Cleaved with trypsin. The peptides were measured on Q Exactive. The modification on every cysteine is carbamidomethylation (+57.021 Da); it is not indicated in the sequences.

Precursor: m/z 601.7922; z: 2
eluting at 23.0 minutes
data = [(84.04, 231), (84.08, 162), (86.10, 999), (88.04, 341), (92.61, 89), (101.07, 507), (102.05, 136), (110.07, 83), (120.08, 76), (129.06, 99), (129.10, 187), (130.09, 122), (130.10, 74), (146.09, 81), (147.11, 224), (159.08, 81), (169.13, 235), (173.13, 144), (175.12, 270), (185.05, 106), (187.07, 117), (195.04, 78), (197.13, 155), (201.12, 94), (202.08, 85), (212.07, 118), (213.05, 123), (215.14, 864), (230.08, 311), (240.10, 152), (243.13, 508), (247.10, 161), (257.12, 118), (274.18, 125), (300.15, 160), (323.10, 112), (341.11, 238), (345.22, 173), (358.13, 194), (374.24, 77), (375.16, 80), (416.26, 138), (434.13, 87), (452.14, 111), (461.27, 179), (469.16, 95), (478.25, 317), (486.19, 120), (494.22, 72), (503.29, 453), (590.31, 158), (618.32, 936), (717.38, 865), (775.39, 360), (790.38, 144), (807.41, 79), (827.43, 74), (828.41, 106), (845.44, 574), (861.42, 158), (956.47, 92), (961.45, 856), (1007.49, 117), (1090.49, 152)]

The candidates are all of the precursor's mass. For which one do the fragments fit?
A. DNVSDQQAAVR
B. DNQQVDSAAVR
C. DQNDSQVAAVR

Answer B: DNQQVDSAAVR. b and y ions matched: 5 for A, 11 for B and 6 for C.

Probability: 0.99
Ion assignments: 618.32 y6, 717.38 y7, 845.44 y8, 101.07 Imm-Q, 503.29 y5, 88.04 a1, 478.25 y9-H2O++, 230.08 b2, 175.12 y1, 341.11 b3-NH3, 84.04 Imm-Q-NH3, 358.13 b3, 345.22 y3, 416.26 y4, 274.18 y2, 213.05 b2-NH3, 486.19 b4, 212.07 b2-H2O, 828.41 y8-NH3, 469.16 b4-NH3, 956.47 y9-NH3, 202.08 a2, 827.43 y8-H2O